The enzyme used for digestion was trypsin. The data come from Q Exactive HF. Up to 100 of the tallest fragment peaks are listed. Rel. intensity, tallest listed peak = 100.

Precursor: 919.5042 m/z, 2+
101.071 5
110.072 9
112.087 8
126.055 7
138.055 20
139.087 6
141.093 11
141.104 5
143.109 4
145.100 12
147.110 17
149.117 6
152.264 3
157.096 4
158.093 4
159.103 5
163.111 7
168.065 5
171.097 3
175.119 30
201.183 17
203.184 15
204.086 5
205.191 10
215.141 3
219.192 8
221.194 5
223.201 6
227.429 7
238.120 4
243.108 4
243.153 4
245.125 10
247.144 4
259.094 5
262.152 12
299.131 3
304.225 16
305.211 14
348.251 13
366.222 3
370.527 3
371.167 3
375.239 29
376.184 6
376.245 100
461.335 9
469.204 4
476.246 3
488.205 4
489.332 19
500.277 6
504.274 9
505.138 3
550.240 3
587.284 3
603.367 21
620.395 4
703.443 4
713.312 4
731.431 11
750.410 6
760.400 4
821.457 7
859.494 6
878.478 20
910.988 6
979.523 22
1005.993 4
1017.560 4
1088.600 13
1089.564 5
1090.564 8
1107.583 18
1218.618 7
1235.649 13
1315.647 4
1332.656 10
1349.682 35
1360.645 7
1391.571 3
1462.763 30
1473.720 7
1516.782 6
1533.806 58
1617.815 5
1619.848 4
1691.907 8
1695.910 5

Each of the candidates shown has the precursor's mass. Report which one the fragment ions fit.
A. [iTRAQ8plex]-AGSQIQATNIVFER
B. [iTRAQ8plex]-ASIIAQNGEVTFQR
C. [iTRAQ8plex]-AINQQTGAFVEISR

Answer: C

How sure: 99%
Matched peaks: 101.071 (imm Q); 112.087 (imm R-NH3); 158.093 (y1-NH3); 175.119 (y1); 243.108 (int(NQ)); 245.125 (y2-NH3); 247.144 (int(FV)); 262.152 (y2); 305.211 (intact tag); 348.251 (a1); 371.167 (int(NQQ)); 375.239 (y3); 376.184 (int(FVE)); 376.245 (b1); 461.335 (a2); 489.332 (b2); 504.274 (y4); 603.367 (b3); 703.443 (a4); 731.431 (b4); 750.410 (y6); 821.457 (y7); 859.494 (b5); 878.478 (y8); 910.988 (precursor-NH3^2); 979.523 (y9); 1017.560 (b7); 1088.600 (b8); 1089.564 (y10-H2O); 1090.564 (y10-NH3); 1107.583 (y10); 1218.618 (b9-NH3); 1235.649 (b9); 1332.656 (y12-NH3); 1349.682 (y12); 1462.763 (y13)